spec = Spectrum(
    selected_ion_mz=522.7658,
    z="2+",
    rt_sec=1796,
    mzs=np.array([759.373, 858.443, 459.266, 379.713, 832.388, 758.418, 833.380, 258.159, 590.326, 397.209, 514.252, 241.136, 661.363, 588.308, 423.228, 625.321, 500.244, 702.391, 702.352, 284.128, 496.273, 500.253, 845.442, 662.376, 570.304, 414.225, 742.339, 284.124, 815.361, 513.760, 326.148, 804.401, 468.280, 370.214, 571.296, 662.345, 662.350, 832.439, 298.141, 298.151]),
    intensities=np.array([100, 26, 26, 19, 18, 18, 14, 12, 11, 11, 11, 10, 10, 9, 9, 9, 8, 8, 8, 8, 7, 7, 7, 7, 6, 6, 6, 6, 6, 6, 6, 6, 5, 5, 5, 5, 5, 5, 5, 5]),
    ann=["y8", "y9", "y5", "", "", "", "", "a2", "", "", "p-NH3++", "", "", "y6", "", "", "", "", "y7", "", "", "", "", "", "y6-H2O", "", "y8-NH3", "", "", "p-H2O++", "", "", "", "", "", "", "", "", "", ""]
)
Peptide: WVGNEGGLGR
P(correct): 0.99
Modified residues: none | Error: +2.1 ppm | Matched intensity: 46%

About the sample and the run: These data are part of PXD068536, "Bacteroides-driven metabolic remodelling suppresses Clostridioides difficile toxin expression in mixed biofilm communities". The sample was obtained from Phocaeicola dorei CL02T00C15. Biofilms in SAB+ medium under anaerobic conditions; tryptic digestion; label-free nanoLC (C18 PepSep) coupled to timsTOF Pro in DDA-PASEF mode. Digestion of the proteins employed trypsin. MS instrument: timsTOF Pro.